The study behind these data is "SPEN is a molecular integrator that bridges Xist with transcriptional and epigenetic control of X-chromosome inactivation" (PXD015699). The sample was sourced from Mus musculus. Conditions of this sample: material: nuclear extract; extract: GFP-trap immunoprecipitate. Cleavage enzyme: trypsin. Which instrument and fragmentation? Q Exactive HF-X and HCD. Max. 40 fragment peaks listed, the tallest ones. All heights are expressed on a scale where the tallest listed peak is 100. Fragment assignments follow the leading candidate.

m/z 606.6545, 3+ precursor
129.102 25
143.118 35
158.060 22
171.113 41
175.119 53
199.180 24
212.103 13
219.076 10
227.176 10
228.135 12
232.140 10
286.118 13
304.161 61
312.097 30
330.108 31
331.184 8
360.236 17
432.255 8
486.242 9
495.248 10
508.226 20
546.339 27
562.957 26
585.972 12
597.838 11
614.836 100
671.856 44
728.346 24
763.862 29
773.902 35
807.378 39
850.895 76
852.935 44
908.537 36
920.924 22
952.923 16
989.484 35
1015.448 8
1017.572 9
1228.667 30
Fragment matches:
- y1 +R, 175.119
- y2 +E, 304.161
- y3 +K, 432.255
- y8, 1017.572
- y10 +PN, 1228.667
- y10^2, 614.836
- y11^2 +N, 671.856
- y13^2 +GF, 773.902
- y15^2 +GT, 852.935
- b2 +LG, 171.113
- a2, 143.118
- internal-NP, 212.103
What it could be:
1) LGTGFNPNTLDKQKER - almost certain, 99%
PTMs: none
Theoretical neutral mass: 1816.9432 Da
Bonds covered: 9 of 15
Source protein: Dedicator of cytokinesis protein 7 (Dock7, Q8R1A4)
Species: Mus musculus
Neutral mass: 1816.942 Da
Residues whose order the peaks leave open: G4-F5, P7-N8, T9-Q13